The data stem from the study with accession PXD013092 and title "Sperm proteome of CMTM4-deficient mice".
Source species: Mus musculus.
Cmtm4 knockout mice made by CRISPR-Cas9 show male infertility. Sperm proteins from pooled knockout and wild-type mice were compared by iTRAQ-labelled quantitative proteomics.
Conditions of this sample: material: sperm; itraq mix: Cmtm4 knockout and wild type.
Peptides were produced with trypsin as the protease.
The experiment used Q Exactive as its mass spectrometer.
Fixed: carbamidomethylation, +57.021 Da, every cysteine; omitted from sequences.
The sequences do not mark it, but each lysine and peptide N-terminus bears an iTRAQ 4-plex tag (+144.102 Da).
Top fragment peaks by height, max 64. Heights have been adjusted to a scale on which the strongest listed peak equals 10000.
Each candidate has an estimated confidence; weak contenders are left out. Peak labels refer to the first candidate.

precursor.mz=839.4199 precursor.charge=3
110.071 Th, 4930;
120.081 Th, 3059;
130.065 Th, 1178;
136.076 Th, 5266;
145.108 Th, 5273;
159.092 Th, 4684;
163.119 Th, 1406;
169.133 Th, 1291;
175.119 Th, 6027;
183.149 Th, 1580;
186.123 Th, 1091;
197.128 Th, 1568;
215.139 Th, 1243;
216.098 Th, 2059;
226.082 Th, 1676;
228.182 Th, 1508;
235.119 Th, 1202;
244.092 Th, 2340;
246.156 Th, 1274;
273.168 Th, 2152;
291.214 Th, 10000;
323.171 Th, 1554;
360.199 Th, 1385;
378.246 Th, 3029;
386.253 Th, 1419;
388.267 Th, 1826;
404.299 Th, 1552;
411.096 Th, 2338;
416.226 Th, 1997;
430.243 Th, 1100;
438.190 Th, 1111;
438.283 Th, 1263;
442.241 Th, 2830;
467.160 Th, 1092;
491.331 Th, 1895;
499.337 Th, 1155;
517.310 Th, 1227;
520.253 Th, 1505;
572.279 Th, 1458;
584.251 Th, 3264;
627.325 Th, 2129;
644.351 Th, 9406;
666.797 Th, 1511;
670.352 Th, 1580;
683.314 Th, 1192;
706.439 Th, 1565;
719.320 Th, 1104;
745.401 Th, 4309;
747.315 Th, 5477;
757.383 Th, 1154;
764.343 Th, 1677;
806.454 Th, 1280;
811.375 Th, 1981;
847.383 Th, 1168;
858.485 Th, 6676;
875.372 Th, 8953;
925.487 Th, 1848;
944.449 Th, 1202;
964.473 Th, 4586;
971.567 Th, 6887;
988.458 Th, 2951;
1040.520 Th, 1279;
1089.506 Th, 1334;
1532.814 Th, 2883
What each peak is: y1 = 175.119 | y6 = 644.351 | y7 = 745.401 | y8 = 858.485 | y9 = 971.567 | b3 = 584.251 | b4 = 747.315 | b5 = 875.372 | b6 = 988.458 | b7 = 1089.506 | y6-NH3 = 627.325 | b3-CH4SO = 520.253 | b4-CH4SO = 683.314 | b5-CH4SO = 811.375 | a4 = 719.320 | a5 = 847.383 | int. PGPA = 323.171 | imm. F = 120.081 | imm. Y = 136.076 | whole tag = 145.108
Proposed sequence: YM(+15.99)EYQLTNENVILTPGPAFR [90%]
PTMs: oxidation on M2; Matched intensity: 47%; Backbone bonds with an ion: 10 of 19; Protein match: Cytosolic 5'-nucleotidase 1B (Nt5c1b, Q91YE9); Organism: Mus musculus; Measured neutral mass: 2515.238 Da; Order taken from the database: Y1-E3, N8-V11, P15-F19